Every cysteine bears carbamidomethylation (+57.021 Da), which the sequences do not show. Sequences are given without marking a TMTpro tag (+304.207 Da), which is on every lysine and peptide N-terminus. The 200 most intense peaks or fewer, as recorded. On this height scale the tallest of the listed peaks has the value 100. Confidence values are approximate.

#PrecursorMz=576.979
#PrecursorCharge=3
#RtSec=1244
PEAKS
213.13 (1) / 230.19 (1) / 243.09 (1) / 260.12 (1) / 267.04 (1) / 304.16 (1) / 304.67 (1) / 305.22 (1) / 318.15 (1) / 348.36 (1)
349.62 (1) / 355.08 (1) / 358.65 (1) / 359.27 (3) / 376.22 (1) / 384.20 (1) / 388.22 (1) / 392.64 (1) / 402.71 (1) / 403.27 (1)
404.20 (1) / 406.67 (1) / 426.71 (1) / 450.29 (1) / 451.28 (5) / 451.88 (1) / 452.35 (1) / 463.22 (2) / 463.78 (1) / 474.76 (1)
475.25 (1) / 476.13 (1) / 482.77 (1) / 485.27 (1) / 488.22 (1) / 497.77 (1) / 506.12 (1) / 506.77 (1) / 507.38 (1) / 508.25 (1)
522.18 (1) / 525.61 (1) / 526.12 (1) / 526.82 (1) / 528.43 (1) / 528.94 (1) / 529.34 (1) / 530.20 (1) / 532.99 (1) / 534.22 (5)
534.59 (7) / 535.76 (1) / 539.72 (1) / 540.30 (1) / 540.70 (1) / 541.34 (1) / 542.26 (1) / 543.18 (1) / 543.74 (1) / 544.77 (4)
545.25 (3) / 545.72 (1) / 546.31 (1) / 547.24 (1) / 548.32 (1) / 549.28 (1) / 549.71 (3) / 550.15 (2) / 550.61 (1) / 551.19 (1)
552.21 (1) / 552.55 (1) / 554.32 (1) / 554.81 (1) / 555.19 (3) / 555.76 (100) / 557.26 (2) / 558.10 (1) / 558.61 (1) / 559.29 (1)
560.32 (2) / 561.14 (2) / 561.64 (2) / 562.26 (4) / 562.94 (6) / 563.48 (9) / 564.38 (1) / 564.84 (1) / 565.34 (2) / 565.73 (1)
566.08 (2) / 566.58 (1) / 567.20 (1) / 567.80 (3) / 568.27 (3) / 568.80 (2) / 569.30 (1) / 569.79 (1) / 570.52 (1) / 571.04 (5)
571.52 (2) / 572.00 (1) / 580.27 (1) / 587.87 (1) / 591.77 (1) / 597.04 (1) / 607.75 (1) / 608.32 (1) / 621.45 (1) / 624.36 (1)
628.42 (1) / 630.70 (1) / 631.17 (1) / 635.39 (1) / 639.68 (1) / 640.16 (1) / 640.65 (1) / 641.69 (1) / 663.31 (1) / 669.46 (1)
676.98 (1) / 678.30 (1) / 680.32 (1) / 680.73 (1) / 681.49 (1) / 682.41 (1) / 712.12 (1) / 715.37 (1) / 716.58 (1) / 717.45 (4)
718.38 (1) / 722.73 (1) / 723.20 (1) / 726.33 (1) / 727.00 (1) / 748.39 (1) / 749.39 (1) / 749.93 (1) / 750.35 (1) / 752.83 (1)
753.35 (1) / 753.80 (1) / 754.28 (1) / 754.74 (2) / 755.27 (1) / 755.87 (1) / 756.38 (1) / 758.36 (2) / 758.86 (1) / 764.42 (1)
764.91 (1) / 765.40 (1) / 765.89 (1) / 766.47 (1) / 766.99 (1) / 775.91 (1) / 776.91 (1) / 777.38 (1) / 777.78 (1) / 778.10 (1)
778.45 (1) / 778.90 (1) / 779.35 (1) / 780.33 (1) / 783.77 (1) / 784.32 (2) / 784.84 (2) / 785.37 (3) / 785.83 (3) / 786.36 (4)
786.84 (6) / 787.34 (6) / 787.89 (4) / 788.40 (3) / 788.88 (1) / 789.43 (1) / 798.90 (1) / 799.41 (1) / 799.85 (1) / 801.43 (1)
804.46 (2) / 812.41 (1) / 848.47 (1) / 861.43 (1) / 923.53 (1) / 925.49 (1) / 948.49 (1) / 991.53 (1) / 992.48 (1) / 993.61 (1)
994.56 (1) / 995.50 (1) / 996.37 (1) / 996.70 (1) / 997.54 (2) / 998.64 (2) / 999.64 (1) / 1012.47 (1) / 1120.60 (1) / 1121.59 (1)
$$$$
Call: VM[+15.9949]M[+15.9949]NLSHEK
Posterior probability: 0.95
PTMs: oxidation on M2 and oxidation on M3
Molecular formula: C61[13C]14H127N15[15N]4O22S2
Calculated mass: 1727.9196 Da
Bond coverage: 3 of 8
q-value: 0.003
Organism: Homo sapiens
Measured neutral mass: 1727.915 Da
Ion assignments:
359.27,y3++
451.28,y1
562.26,y2-H2O
563.48,y2-NH3
564.38,y2-NH3 M+1
571.04,precursor-H2O+++
717.45,y3
718.38,y3 M+1
804.46,y4

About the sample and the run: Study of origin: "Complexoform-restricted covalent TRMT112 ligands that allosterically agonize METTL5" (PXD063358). The biological source of the sample is Homo sapiens. Recorded for this sample: strain: Ramos; material: cells; extract: streptavidin enrichment of probe-labelled proteins (protein-directed ABPP); method: TMT multiplex, MS3, Orbitrap; multiplexed conditions: DMSO or competitors FWG-1A, FWG-1B, FWG-2A, FWG-2B (50 µM, 3 h) followed by alkyne probes FWG-3A, FWG-3B, FWG-4A, FWG-4B (10 µM, 1 h); fraction: 08. The proteins had been digested by trypsin. The data were collected using CID fragmentation. The fragment scans are low resolution (about ±0.5 m/z).